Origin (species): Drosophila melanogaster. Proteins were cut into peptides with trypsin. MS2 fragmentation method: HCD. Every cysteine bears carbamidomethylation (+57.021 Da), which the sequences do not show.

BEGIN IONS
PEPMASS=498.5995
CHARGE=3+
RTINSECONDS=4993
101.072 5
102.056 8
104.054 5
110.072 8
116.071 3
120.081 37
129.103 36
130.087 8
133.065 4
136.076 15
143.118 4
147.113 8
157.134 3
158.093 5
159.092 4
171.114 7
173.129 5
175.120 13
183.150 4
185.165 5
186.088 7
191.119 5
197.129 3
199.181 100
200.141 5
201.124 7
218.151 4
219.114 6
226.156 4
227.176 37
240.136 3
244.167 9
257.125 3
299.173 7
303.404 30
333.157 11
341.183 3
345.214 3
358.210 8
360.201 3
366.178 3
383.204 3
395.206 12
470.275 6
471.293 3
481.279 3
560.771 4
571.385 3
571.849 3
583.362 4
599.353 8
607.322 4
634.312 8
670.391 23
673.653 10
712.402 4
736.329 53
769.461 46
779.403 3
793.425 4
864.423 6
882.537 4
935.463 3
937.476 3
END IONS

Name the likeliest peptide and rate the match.
LIFANAKPEDGYR - very high

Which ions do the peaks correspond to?
102.06 Imm-E; 120.08 Imm-F; 136.08 Imm-Y; 158.09 y1-NH3; 175.12 y1; 186.09 internal-AN; 191.12 internal-FA-CO; 199.18 a2; 200.14 internal-AK; 219.11 internal-FA; 226.16 internal-KP; 227.18 b2; 257.13 internal-ANA; 333.16 internal-FAN; 395.21 y3; 560.77 y10^2; 634.31 y11^2; 736.33 y6; 864.42 y7; 935.46 y8

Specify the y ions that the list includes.
y1, y3, y6, y7, y8, y10 and y11.